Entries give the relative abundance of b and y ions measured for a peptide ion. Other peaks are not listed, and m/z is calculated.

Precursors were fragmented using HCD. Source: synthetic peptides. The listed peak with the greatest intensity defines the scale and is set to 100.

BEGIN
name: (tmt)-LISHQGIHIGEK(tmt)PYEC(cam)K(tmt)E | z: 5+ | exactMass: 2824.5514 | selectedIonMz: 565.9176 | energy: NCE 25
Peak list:
• 148.060  16 <y1>
• 333.178  3 <y3++>
• 340.718  14 <b4++>
• 343.254  17 <b1>
• 372.556  17 <b8+++>
• 404.748  28 <b5++>
• 410.250  4 <b9+++>
• 429.257  12 <b10+++>
• 433.258  87 <b6++>
• 456.338  21 <b2>
• 472.272  22 <b11+++>
• 479.231  2 <y5++>
• 489.800  52 <b7++>
• 505.318  36 <y2>
• 527.757  12 <y6++>
• 543.370  36 <b3>
• 558.330  100 <b8++>
END

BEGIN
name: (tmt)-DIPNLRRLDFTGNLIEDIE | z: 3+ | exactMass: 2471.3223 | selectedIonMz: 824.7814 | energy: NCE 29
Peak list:
• 148.060  17 <y1>
• 261.145  17 <y2>
• 345.197  17 <b1>
• 661.891  100 <b9++>
• 735.425  6 <b10++>
• 871.481  6 <b13++>
• 928.023  11 <b14++>
• 984.565  11 <b15++>
• 1049.086  11 <b16++>
• 1064.573  17 <y18++>
• 1106.600  33 <b17++>
END

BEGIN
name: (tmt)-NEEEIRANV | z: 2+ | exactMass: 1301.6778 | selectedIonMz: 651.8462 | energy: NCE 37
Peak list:
• 118.086  2 <y1>
• 232.129  9 <y2>
• 303.166  3 <y3>
• 344.213  17 <b1>
• 459.267  5 <y4>
• 473.256  23 <b2>
• 500.767  37 <b6++>
• 536.285  10 <b7++>
• 572.352  54 <y5>
• 593.307  27 <b8++>
• 701.394  13 <y6>
• 731.341  100 <b4>
• 830.437  12 <y7>
• 844.425  28 <b5>
• 959.479  13 <y8>
END

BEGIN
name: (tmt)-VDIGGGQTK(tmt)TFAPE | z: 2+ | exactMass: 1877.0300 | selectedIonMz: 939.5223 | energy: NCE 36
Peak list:
• 245.113  31 <y2>
• 316.150  4 <y3>
• 329.239  30 <b1>
• 444.266  100 <b2>
• 557.350  18 <b3>
• 614.371  9 <b4>
• 657.893  23 <b9++>
• 671.393  7 <b5>
• 708.417  33 <b10++>
• 728.414  5 <b6>
• 781.951  51 <b11++>
• 817.469  40 <b12++>
• 856.473  8 <b7>
• 865.996  1 <b13++>
• 921.524  5 <y6>
• 957.520  5 <b8>
• 1022.572  3 <y7>
• 1207.652  2 <y9>
• 1264.673  2 <y10>
• 1321.695  3 <y11>
• 1434.779  1 <y12>
END

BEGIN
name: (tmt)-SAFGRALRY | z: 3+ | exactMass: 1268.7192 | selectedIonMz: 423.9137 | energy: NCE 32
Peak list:
• 182.081  12 <y1>
• 317.202  15 <b1>
• 338.182  7 <y2>
• 339.706  2 <y5++>
• 368.217  5 <y6++>
• 374.719  36 <b5++>
• 388.239  100 <b2>
• 410.237  16 <b6++>
• 441.751  4 <y7++>
• 451.266  20 <y3>
• 466.779  32 <b7++>
• 477.269  17 <y8++>
• 522.303  67 <y4>
• 535.308  31 <b3>
• 592.329  21 <b4>
• 748.430  1 <b5>
• 932.552  1 <b7>
END

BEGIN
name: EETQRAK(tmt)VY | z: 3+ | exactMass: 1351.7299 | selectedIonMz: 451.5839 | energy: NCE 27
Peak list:
• 182.081  36 <y1>
• 259.092  3 <b2>
• 281.150  9 <y2>
• 433.276  32 <y5++>
• 497.306  31 <y6++>
• 536.801  7 <b7++>
• 547.830  100 <y7++>
• 586.335  9 <b8++>
• 612.351  16 <y8++>
• 638.407  7 <y3>
• 709.445  8 <y4>
END

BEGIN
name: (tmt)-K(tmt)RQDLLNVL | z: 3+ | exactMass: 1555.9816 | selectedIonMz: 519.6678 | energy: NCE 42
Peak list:
• 132.102  19 <y1>
• 231.170  6 <y2>
• 372.268  6 <b2++>
• 436.298  2 <b3++>
• 493.811  100 <b4++>
• 550.353  28 <b5++>
• 606.895  20 <b6++>
• 663.917  61 <b7++>
END

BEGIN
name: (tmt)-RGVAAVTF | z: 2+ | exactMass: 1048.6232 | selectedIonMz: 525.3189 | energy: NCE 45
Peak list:
• 166.086  74 <y1>
• 267.134  60 <y2>
• 307.203  28 <b4++>
• 342.721  100 <b5++>
• 386.271  13 <b1>
• 392.256  46 <b6++>
• 442.779  15 <b7++>
• 542.361  6 <b3>
• 613.398  26 <b4>
• 684.435  96 <b5>
• 783.504  27 <b6>
END

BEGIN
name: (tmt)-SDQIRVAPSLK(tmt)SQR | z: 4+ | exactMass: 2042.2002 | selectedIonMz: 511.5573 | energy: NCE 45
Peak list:
• 175.119  75 <y1>
• 303.178  7 <y2>
• 317.202  14 <b1>
• 348.884  2 <y7+++>
• 374.237  3 <y4++>
• 390.210  13 <y3>
• 415.240  36 <b5++>
• 430.779  5 <y5++>
• 432.229  100 <b2>
• 464.774  7 <b6++>
• 474.295  13 <y6++>
• 495.314  1 <y11+++>
• 500.293  23 <b7++>
• 522.822  48 <y7++>
• 538.000  12 <y12+++>
• 548.819  2 <b8++>
• 552.007  9 <b11+++>
• 558.340  26 <y8++>
• 560.288  72 <b3>
• 576.342  3 <y13+++>
• 581.017  2 <b12+++>
• 592.335  21 <b9++>
• 607.875  15 <y9++>
• 623.703  10 <b13+++>
• 648.877  5 <b10++>
• 673.372  13 <b4>
• 747.467  2 <y4>
• 829.473  4 <b5>
• 947.584  2 <y6>
• 1044.636  5 <y7>
• 1115.673  2 <y8>
END

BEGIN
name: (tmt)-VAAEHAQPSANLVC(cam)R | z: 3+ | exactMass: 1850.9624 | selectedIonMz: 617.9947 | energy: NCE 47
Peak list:
• 175.119  11 <y1>
• 329.239  18 <b1>
• 335.150  5 <y2>
• 369.211  33 <b5++>
• 400.276  29 <b2>
• 404.729  3 <b6++>
• 434.218  4 <y3>
• 468.759  2 <b7++>
• 471.313  48 <b3>
• 547.302  3 <y4>
• 600.355  100 <b4>
• 661.345  3 <y5>
• 732.382  4 <y6>
• 737.414  5 <b5>
• 808.451  2 <b6>
• 819.414  6 <y7>
• 916.467  14 <y8>
• 1044.526  2 <y9>
• 1115.563  1 <y10>
END

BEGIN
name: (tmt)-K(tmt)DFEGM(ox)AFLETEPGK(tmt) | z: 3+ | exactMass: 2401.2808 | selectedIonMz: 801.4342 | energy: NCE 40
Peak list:
• 265.679  8 <y3++>
• 294.218  1 <b1++>
• 351.731  30 <b2++>
• 376.276  23 <y1>
• 425.265  4 <b3++>
• 433.297  22 <y2>
• 489.787  13 <b4++>
• 518.297  30 <b5++>
• 530.350  100 <y3>
• 587.428  4 <b1>
• 591.815  17 <b6++>
• 627.334  11 <b7++>
• 659.393  10 <y4>
• 700.868  4 <b8++>
• 702.455  10 <b2>
• 760.440  12 <y5>
• 889.483  10 <y6>
• 978.566  5 <b4>
• 1002.567  4 <y7>
• 1035.588  8 <b5>
• 1149.635  1 <y8>
• 1182.623  2 <b6>
END

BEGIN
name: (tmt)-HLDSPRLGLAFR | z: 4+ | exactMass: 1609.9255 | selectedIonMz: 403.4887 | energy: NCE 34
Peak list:
• 175.119  28 <y1>
• 184.118  22 <b1++>
• 240.660  2 <b2++>
• 298.174  26 <b3++>
• 312.514  2 <b6+++>
• 322.187  12 <y2>
• 341.690  4 <b4++>
• 367.229  100 <b1>
• 369.215  3 <b8+++>
• 393.224  22 <y3>
• 416.761  3 <y7++>
• 465.288  38 <y8++>
• 468.267  4 <b6++>
• 480.313  6 <b2>
• 506.309  5 <y4>
• 508.804  87 <y9++>
• 553.319  11 <b8++>
• 563.330  13 <y5>
• 566.317  69 <y10++>
• 595.340  8 <b3>
• 609.861  5 <b9++>
• 622.859  9 <y11++>
• 645.380  3 <b10++>
• 676.414  11 <y6>
• 682.372  3 <b4>
END